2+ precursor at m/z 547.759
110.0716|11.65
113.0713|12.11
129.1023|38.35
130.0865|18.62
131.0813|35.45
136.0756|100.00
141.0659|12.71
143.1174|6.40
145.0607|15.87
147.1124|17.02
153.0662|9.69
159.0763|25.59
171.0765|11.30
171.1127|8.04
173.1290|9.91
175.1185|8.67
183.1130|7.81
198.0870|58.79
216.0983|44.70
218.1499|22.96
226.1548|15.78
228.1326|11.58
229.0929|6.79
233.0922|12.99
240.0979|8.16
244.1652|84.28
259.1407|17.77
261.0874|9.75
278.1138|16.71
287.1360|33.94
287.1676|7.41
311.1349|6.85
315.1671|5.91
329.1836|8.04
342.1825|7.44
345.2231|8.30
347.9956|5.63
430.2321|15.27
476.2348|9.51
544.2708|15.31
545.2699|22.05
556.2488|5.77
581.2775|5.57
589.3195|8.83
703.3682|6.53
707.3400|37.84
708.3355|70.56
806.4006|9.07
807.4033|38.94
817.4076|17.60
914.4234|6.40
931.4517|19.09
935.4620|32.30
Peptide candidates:
* YNNNLEEAK (prob. 99%)
Mods: none
Formula: C46H71N13O18
Calculated monoisotopic mass: 1093.5040 Da
Matched intensity: 28%
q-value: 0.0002
Source protein: ATP-dependent translocase ABCB1 (Abcb1a, P21447)
Residues: 273-281
Organism: Mus musculus
Labelled peaks: 147.1124 (y1); 218.1499 (y2); 476.2348 (y4); 589.3195 (y5); 703.3682 (y6); 817.4076 (y7); 931.4517 (y8); 278.1138 (b2); 129.1023 (y1-H2O); 130.0865 (y1-NH3); 329.1836 (y3-H2O); 914.4234 (y8-NH3); 261.0874 (b2-NH3); 136.0756 (imm Y)
Probable co-eluting peptide: ASGAVYNGEPK (2+), giving 159.0763 (b2); 216.0983 (b3); 244.1652 (y2); 287.1360 (b4); 430.2321 (y4); 544.2708 (y5); 707.3400 (y6); 806.4006 (y7)

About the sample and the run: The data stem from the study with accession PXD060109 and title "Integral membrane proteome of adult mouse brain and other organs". Sample: Mus musculus. Experimental condition: genotype: wild type; material: intestine; extract: integral membrane fraction (carbonate-extracted); time: adult. The peptides result from digestion with trypsin.